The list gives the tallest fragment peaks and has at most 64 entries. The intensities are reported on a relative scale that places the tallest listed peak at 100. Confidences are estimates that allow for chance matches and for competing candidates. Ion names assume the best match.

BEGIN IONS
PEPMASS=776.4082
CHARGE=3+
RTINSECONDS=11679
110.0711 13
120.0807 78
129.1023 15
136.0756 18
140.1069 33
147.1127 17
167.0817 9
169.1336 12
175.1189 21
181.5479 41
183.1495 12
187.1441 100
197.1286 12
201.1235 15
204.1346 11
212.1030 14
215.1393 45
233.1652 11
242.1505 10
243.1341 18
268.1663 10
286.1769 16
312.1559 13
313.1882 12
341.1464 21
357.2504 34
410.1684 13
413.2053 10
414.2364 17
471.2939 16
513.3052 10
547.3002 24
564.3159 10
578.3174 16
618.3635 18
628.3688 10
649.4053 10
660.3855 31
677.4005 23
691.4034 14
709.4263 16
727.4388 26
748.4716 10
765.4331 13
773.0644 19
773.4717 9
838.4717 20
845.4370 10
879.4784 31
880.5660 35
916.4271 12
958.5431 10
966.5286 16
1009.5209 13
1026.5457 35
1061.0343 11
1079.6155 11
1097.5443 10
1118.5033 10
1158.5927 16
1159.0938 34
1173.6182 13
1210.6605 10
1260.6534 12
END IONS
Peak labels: 147.1127 y_1 +K, 357.2504 y_3 +PL, 471.2939 y_4 +N, 618.3635 y_5 +F, 765.4331 y_6 +F, 879.4784 y_7 +N, 1026.5457 y_8 +F, 1173.6182 y_9 +F, 1260.6534 y_10 +S, 215.1393 b_2 +TI, 628.3688 b_5 +TK[+56.0262]Q, 727.4388 b_6 +V, 129.1023 y_1-H2O, 1009.5209 y_8-NH3, 197.1286 b_2-H2O, 709.4263 b_6-H2O, 187.1441 a_2, 341.1464 internal-PNE, 414.2364 internal-TK[+56.0262]Q, 513.3052 internal-TK[+56.0262]QV, 120.0807 Imm-F
First choice: TITK[+56.0262]QVPNESFFNFFNPLK
Conf.: 90%
PTMs: propionylation on K4; Monoisotopic mass: 2326.1998 Da; Mass error: +1.3 ppm; Cleavages seen: 12 of 18; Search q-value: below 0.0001; Source protein: Nucleosome assembly protein 1-like 4 (NAP1L4, Q99733); Residues: 279-297; Precursor neutral mass: 2326.203 Da

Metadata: Species listed for the study: Escherichia coli and Homo sapiens. Sample details: strain: A549; material: cells; treatment: no fixation; dose: 1 mM labeling reagent; time: 30 min labeling; medium: Ham's F-12K with 10% FBS. enzyme=trypsin. Spectra from Orbitrap Eclipse, fragmentation method HCD.